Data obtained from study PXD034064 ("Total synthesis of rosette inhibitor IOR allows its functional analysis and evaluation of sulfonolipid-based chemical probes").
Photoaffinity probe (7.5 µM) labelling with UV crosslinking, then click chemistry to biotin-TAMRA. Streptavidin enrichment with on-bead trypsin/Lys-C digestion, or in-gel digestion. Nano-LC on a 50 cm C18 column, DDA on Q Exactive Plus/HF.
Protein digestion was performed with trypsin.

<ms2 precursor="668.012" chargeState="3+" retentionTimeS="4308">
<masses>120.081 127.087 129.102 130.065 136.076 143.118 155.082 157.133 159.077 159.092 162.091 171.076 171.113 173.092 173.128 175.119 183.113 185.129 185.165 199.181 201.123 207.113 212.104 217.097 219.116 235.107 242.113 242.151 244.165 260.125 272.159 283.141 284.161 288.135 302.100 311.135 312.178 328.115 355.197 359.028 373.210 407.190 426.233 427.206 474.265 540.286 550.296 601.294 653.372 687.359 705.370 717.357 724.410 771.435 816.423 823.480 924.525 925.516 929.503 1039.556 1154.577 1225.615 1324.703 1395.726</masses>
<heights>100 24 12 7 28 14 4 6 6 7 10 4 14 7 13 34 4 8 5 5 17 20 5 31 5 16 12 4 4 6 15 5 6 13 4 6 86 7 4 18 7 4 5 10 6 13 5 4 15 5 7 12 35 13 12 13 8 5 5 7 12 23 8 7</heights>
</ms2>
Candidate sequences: {"FSATSIAVADDTVAIIDHR": 0.99}
Modified residues: none; Molecular formula: C87H140N24O30; Monoisotopic mass: 2001.0167 Da; Intensity explained: 71%; Bond coverage: 15 of 18; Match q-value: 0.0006; Protein match: Uncharacterized protein (PTSG_07451, F2UIR8); Location: 414-432; Neutral mass: 2001.014 Da; Residues whose order the peaks leave open: F1-S2, A3-T4, S5-I6
Assignments: 120.081 is Imm-F; 312.178 is y2; 724.410 is y6; 175.119 is y1; 217.097 is b2-18; 1225.615 is y11; 207.113 is a2; 201.123 is internal SI; 235.107 is b2; 272.159 is internal SIA; 653.372 is y5; 143.118 is internal AV-28; 171.113 is internal AV; 288.135 is b3-18; 540.286 is y4; 173.128 is internal SI-28; 823.480 is y7; 1154.577 is y10; 242.113 is internal SAT-18; 427.206 is y3; 1324.703 is y12; 924.525 is y8; 185.129 is internal IA; 1039.556 is y9; 173.092 is internal AT; 1395.726 is y13; 373.210 is internal ATSI; 159.077 is internal SA; 157.133 is internal IA-28; 260.125 is internal SAT; 183.113 is internal SI-18; 155.082 is internal AT-18; 302.100 is internal ADD; 242.151 is internal AVA; 407.190 is b4